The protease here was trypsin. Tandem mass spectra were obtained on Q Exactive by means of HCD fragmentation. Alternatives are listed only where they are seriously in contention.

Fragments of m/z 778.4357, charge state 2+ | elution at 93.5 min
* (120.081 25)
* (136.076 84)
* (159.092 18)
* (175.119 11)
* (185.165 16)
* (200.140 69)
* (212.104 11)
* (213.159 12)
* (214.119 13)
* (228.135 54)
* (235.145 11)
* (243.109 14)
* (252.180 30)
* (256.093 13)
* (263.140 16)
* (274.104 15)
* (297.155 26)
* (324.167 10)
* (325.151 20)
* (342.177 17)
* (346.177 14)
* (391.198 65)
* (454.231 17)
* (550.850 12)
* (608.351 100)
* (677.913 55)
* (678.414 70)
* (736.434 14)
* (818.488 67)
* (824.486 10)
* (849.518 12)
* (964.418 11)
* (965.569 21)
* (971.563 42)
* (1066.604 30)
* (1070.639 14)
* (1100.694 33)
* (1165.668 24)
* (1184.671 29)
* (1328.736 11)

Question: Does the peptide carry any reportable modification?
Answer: Yes (a heavy SILAC label on K13).

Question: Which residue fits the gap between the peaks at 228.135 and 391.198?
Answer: The difference is 163.063, which corresponds to tyrosine (Y), residue mass 163.063.

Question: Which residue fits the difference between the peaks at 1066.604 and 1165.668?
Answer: Between the peaks lies a gap of 99.064, matching valine (V), for which the residue mass is 99.068.

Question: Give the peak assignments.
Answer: y5 (608.351), y7 +PI (818.488), y9 +TF (1066.604), y10 +V (1165.668), y11 +Y (1328.736), b2 +NL (228.135), b3 +Y (391.198), a2 (200.140), int(YV-CO) (235.145), int(YV) (263.140), int(TFP) (346.177), int(PDLQ) (454.231), immonium F (120.081), immonium Y (136.076)

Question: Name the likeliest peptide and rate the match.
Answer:
#1 NLYVTFPIPDLQK(+8.01), confident